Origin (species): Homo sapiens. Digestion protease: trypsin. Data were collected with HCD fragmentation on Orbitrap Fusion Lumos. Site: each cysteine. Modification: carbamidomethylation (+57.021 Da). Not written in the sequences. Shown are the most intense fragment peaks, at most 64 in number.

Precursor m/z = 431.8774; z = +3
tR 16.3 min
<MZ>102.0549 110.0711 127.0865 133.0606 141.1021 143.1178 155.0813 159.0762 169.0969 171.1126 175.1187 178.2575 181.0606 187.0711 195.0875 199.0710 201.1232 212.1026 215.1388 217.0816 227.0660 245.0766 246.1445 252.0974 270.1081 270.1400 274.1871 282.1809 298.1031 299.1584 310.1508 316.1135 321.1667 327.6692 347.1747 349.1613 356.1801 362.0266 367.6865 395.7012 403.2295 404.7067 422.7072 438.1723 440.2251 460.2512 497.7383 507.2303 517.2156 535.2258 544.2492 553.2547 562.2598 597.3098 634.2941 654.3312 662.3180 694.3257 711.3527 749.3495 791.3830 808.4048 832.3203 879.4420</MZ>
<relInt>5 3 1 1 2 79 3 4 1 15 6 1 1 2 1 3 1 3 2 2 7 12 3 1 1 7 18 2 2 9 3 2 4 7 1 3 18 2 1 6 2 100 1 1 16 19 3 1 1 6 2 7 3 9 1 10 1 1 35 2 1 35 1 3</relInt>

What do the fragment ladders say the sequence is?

The precursor appears at m/z 431.8774 with charge 3+; its neutral mass is 1292.610 Da.

y ladder from the C-terminus, baseline water + proton = 19.018:
y1 175.1187: +156.1009 = R
y2 274.1871: +99.0684 = V
y3 403.2295: +129.0424 = E
y4 460.2512: +57.0217 = G
y5 597.3098: +137.0586 = H
y6 654.3312: +57.0214 = G
y7 711.3527: +57.0215 = G
y8 808.4048: +97.0521 = P
y9 879.4420: +71.0372 = A
What remains between the final y ion and the whole peptide (MH+)? 414.18 = an unassigned stretch

Reading, N- to C-terminus: (414.18 Da)APGGHGEVR (unresolved stretches are given as masses).

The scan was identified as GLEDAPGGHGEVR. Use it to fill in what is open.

414.18 Da is GLED, whose residues add up to 414.175.
Total: 1292.611 Da calculated, 1292.610 Da from the precursor.

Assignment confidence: 99%
Fragment matches: 175.1187 is y1+; 274.1871 is y2+; 403.2295 is y3+; 460.2512 is y4+; 597.3098 is y5+; 299.1584 is y5++; 654.3312 is y6+; 327.6692 is y6++; 711.3527 is y7+; 356.1801 is y7++; 808.4048 is y8+; 404.7067 is y8++; 879.4420 is y9+; 440.2251 is y9++; 497.7383 is y10++; 562.2598 is y11++; 171.1126 is b2+; 694.3257 is y7-NH3+; 347.1747 is y7-H2O++; 791.3830 is y8-NH3+; 395.7012 is y8-H2O++; 553.2547 is y11-H2O++; 143.1178 is a2+; 127.0865 is PG-CO internal; 141.1021 is AP-CO internal; 155.0813 is PG internal; 159.0762 is DA-CO internal; 169.0969 is AP internal; 187.0711 is DA internal; 195.0875 is GH internal; 212.1026 is PGG internal; 217.0816 is ED-CO internal; 227.0660 is ED-H2O internal; 245.0766 is ED internal; 298.1031 is EDA-H2O internal; 316.1135 is EDA internal; 349.1613 is PGGH internal; 535.2258 is PGGHGE internal; 102.0549 is E immonium; 110.0711 is H immonium